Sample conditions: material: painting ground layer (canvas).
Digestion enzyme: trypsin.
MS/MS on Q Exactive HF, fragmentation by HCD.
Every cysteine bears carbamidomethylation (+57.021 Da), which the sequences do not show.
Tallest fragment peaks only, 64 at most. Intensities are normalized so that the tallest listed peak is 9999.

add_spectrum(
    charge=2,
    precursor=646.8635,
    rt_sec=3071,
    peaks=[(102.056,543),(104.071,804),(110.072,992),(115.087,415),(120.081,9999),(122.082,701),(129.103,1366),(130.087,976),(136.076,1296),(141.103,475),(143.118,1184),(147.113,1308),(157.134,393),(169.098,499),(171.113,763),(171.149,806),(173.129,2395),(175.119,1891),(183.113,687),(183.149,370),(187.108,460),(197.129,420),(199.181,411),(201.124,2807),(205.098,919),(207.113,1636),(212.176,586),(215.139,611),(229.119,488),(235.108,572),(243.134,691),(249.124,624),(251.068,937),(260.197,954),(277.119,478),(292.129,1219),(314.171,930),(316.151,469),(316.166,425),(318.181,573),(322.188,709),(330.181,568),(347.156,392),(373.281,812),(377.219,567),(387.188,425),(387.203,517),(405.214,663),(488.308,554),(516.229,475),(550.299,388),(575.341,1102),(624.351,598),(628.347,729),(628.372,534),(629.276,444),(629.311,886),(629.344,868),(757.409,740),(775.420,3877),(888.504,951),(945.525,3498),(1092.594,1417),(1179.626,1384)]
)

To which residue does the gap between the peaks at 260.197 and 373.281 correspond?
Gap 113.084: leucine or isoleucine (L/I), residue mass 113.084.

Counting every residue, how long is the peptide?
The peptide is 12 residues long.

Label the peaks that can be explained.
147.113 y1; 260.197 y2; 373.281 y3; 488.308 y4; 575.341 y5; 775.420 y7; 888.504 y8; 945.525 y9; 1092.594 y10; 1179.626 y11; 201.124 b2; 405.214 b4; 129.103 y1-18; 130.087 y1-17; 628.372 y6-18; 757.409 y7-18; 183.113 b2-18; 330.181 b3-18; 387.203 b4-18; 173.129 a2; 377.219 a4; 143.118 int. GI-28; 171.113 int. GI; 205.098 int. FG; 207.113 int. SF-28; 215.139 int. IE-28; 229.119 int. DL; 235.108 int. SF; 243.134 int. IE; 292.129 int. SFG; 314.171 int. IEA; 316.151 int. SDL; 318.181 int. FGI; 387.188 int. ASDL; 102.056 imm. E; 120.081 imm. F

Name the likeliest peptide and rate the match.
ISFGIEASDLLK, 99%

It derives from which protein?
Serpin-Z1A (WZCI, Q41593, Triticum aestivum), residues 289 to 300 (shared; other genes: 7).

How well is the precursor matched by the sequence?
The error is +7.8 ppm relative to the theoretical m/z of 646.8585.

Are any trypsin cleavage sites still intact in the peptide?
None.